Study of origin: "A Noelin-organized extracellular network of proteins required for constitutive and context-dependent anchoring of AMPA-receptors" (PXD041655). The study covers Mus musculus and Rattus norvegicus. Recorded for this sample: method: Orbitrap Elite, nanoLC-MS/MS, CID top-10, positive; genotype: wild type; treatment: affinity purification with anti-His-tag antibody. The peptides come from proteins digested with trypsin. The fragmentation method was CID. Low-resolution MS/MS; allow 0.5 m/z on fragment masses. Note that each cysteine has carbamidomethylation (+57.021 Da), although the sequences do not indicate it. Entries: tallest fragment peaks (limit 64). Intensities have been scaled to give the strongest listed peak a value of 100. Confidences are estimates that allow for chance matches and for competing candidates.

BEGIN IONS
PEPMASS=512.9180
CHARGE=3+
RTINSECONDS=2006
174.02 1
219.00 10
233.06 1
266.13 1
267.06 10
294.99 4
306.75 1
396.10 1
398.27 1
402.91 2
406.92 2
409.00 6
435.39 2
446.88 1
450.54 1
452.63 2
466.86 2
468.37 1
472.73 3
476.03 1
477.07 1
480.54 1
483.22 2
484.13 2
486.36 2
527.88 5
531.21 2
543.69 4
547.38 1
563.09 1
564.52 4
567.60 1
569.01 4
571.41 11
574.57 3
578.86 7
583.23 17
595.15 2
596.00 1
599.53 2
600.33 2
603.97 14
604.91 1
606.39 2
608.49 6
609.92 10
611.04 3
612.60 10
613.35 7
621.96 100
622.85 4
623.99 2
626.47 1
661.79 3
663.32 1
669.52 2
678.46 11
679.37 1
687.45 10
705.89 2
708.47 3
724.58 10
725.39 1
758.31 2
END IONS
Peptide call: YMTSGQGSLTLNHK (prob. 99%)
PTMs: none
Chemical formula: C65H105N19O22S
Calculated monoisotopic mass: 1535.7402 Da
Share of listed intensity explained: 45%
Cleavages seen: 3 of 13
Organism: Mus musculus
Order not fixed by the main ion series: Y1-M2, G5-K14
Peak identities:
267.06 → a2+ or y2-NH3+
294.99 → b2+
527.88 → y10++
571.41 → y11++
612.60 → y5+ or y12-H2O++
621.96 → y12++
678.46 → y13-H2O++